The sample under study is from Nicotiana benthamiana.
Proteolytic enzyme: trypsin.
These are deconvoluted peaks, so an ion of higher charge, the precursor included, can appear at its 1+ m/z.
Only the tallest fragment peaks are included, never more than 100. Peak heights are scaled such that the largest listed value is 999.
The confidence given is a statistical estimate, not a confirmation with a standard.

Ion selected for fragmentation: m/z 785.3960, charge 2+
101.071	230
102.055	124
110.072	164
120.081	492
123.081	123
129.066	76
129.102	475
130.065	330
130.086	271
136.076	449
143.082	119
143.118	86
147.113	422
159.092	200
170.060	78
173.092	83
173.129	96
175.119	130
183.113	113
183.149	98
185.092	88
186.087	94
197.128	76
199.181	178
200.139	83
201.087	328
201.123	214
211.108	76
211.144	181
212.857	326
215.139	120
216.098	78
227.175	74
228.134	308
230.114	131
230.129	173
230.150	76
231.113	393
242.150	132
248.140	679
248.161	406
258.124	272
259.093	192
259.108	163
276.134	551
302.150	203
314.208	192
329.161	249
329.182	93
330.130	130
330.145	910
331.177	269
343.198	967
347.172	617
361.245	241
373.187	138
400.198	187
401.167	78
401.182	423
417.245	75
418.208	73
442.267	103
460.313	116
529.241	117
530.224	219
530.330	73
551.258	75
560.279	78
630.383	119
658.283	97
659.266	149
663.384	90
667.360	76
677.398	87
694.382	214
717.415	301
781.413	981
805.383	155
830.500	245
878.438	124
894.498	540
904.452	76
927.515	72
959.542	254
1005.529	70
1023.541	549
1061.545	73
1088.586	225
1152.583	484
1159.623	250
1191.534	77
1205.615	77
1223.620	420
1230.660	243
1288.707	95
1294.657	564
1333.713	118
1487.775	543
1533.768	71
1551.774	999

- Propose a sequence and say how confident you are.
    QFAAEEISSM[+15.9949]VLTK, probability 99%

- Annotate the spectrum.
  a1 101.071; Imm-E 102.055; Imm-F 120.081; y1-H2O 129.102; y1-NH3 130.086; int(AA) 143.082; y1 147.113; int(AE-CO) 173.092; int(IS-CO) 173.129; int(IS-H2O) 183.113; int(LT-H2O) 197.128; int(AE) 201.087; int(IS) 201.123; int(LT) 215.139; y2-H2O 230.150; a2 248.140; y2 248.161; b2-H2O 258.124; int(EE) 259.093; b2-NH3 259.108; b2 276.134; int(VLT) 314.208; b3-H2O 329.161; int(AEE) 330.130; b3-NH3 330.145; b3 347.172; y3 361.245; b4-H2O 400.198; int(AAEE) 401.167; b4-NH3 401.182; b4 418.208; y4 460.313; b5-H2O 529.241; b5-NH3 530.224; y6-CH4SO 630.383; b6-H2O 658.283; b6-NH3 659.266; y6 694.382; y7-CH4SO 717.415; y7 781.413; y8-CH4SO 830.500; y8 894.498; y9-CH4SO 959.542; y9-H2O 1005.529; y9 1023.541; y10-CH4SO 1088.586; y10 1152.583; y11-CH4SO 1159.623; b11-H2O 1191.534; y11-H2O 1205.615; y11 1223.620; y12-CH4SO 1230.660; y12 1294.657

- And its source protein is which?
  Heat shock cognate 70 kDa protein (LOC107802280, A0A1S4AX16, Nicotiana tabacum), residues 117 to 130; the same sequence is also encoded elsewhere (other genes: 1).